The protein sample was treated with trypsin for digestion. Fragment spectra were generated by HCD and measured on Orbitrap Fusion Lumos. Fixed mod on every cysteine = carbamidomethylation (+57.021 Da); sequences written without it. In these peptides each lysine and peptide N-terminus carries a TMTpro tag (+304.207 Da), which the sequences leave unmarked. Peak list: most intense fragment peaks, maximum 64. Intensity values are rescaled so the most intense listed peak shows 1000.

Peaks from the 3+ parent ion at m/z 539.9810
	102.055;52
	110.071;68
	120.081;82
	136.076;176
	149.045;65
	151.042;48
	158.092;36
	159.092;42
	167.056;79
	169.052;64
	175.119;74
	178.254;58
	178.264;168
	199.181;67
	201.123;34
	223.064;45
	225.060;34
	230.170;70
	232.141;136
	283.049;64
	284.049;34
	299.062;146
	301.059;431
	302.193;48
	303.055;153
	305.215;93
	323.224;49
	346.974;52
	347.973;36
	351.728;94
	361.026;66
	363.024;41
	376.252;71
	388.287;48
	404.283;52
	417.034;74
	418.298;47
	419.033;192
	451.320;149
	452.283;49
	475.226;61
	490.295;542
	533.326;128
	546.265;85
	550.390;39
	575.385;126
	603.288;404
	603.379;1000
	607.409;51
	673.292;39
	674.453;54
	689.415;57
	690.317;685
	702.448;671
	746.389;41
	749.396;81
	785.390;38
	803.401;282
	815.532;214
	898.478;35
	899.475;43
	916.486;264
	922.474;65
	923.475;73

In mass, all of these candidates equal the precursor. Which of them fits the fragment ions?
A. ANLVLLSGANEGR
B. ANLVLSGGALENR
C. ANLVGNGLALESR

A

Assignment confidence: secure
Annotation:
m/z 603.379: b3+
m/z 690.317: y7+
m/z 702.448: b4+
m/z 490.295: b2+
m/z 603.288: y6+
m/z 803.401: y8+
m/z 916.486: y9+
m/z 815.532: b5+
m/z 232.141: y2+
m/z 575.385: a3+
m/z 305.215: cleaved tag
m/z 546.265: y5+
m/z 175.119: y1+
m/z 376.252: b1+
m/z 475.226: y4+
m/z 674.453: a4+
m/z 102.055: immonium E
m/z 673.292: y7-NH3+
m/z 785.390: y8-H2O+
m/z 158.092: y1-NH3+
m/z 898.478: y9-H2O+
m/z 201.123: internal LS